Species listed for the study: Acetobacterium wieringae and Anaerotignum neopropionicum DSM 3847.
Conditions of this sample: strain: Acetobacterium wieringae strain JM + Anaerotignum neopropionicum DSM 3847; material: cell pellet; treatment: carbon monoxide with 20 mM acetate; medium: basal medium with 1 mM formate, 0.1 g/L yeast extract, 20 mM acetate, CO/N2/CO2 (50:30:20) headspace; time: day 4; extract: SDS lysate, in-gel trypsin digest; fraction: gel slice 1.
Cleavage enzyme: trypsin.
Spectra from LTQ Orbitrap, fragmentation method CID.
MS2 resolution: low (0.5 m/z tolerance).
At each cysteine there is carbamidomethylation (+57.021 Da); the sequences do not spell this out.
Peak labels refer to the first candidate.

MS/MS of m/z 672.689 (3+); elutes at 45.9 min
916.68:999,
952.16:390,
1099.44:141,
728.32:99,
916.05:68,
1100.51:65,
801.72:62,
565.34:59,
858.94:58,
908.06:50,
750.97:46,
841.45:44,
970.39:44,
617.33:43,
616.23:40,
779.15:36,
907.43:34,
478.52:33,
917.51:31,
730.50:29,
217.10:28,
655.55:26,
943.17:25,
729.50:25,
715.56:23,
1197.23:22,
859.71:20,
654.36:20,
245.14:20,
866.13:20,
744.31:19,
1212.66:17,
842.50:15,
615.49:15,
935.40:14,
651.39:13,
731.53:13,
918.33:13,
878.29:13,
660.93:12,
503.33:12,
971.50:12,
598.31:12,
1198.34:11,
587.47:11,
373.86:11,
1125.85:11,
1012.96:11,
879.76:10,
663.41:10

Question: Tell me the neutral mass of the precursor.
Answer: 2015.045 Da [(m/z − 1.00728) × 3].

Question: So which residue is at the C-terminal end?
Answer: The residue is lysine (K).

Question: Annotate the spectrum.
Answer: [(617.33, "y5"), (730.50, "y6"), (715.56, "y12^2+"), (750.97, "y13^2+"), (801.72, "y14^2+"), (858.94, "y15^2+"), (916.68, "y16^2+"), (952.16, "y17^2+"), (907.43, "y16-18^2+"), (943.17, "y17-18^2+"), (731.53, "y6 isotope")]

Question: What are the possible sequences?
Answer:
- IADDTAESLKEILNQIDK (prob. 99%)

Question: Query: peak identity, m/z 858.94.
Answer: m/z 858.94 = y15^2+; the last 15 residues (DTAESLKEILNQIDK), charge 2+.

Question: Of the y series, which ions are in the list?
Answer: y5, y6, y12, y13, y14, y15, y16 and y17.

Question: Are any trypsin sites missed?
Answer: The enzyme failed to cut after K10, giving a count of 1.

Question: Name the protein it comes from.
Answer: HAMP domain-containing protein (FXB42_10060, A0A5D0WLL8, Acetobacterium wieringae), residues 832 to 849 (not unique: other genes encoding it, 1).